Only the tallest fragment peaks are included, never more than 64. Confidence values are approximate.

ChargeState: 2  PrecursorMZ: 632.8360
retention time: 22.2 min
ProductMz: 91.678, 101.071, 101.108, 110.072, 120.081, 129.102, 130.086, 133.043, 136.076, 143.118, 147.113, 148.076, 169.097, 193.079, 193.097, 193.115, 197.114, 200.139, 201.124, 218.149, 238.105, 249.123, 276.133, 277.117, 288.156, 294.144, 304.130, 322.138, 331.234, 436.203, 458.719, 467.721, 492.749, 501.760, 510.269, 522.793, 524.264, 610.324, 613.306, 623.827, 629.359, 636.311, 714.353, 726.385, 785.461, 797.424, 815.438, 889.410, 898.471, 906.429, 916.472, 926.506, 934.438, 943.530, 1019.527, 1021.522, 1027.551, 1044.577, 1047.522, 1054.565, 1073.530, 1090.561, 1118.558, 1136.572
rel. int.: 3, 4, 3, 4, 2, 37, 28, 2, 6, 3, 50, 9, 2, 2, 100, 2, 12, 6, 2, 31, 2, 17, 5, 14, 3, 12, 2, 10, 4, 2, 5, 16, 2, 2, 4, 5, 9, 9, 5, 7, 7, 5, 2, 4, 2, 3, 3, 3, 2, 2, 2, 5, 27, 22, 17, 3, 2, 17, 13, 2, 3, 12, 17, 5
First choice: [Carbamidomethyl]-YTGTRPSNLAK [strong]
Molecular formula: C54H89N17O18; Explained intensity: 77%; Bonds covered: 7 of 10; Residues whose order the peaks leave open: G3-T4, P6-N8
Interpreted peaks:
  147.113 y1
  218.149 y2
  331.234 y3
  629.359 y6
  785.461 y7
  943.530 y9
  1044.577 y10
  522.793 y10²⁺
  322.138 b2
  636.311 b5
  934.438 b8
  467.721 b8²⁺
  1047.522 b9
  524.264 b9²⁺
  1118.558 b10
  129.102 y1-H2O
  130.086 y1-NH3
  200.139 y2-H2O
  201.124 y2-NH3
  926.506 y9-NH3
  1027.551 y10-NH3
  304.130 b2-H2O
  458.719 b8-H2O²⁺
  193.097 a1
  294.144 a2
  1019.527 a9
  1090.561 a10
  623.827 precursor-H2O²⁺
  101.108 imm. K
  136.076 imm. Y

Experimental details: The protein sample was treated with trypsin for digestion. The spectra were recorded with HCD fragmentation.